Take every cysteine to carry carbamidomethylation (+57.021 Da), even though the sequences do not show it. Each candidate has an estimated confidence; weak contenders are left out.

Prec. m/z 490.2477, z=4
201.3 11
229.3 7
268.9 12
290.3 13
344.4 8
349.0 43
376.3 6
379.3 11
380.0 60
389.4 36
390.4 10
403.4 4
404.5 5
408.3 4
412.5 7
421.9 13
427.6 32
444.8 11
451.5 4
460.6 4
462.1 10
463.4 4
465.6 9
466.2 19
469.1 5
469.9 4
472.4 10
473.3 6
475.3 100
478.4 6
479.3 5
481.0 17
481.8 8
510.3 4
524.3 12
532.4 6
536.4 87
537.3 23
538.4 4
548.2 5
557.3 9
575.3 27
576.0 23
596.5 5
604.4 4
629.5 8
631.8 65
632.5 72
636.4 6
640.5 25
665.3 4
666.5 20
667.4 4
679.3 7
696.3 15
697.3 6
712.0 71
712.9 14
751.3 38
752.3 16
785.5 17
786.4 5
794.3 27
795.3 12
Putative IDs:
#1 VKYELDKDTGLCFVDR	90%
Modified residues: only the fixed ones; Elemental formula: C86H136N22O28S; Explained intensity: 49%; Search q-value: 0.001; Protein: Soluble inorganic pyrophosphatase 2 (ppa2, Q949J1); Location: 37-52; Organism: Chlamydomonas reinhardtii; Observed mass: 1956.962 Da; Order not fixed by the main ion series: V1-G10, D15-R16
Fragment annotation:
268.9  y_4²⁺
290.3  y_2
349.0  y_5²⁺
389.4  y_3
390.4  y_3 iso1
421.9  b_11³⁺
475.3  b_12³⁺
524.3  b_13³⁺
536.4  y_4
537.3  y_4 iso1
557.3  b_14³⁺
575.3  b_10²⁺
631.8  b_11²⁺
696.3  y_5
697.3  y_5 iso1
712.0  b_12²⁺
785.5  b_13²⁺

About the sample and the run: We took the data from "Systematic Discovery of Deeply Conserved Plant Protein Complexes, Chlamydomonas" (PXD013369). The origin of the sample is Chlamydomonas reinhardtii. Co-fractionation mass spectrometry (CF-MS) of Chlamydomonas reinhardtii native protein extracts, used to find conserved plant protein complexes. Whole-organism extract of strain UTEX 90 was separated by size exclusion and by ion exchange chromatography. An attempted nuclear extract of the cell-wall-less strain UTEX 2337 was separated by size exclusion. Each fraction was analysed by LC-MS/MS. Sample details: run type: fraction series; material: whole cells; fraction: 50. For digestion, trypsin was used. The data were collected using CID fragmentation. The fragment scans are low resolution (about ±0.5 m/z).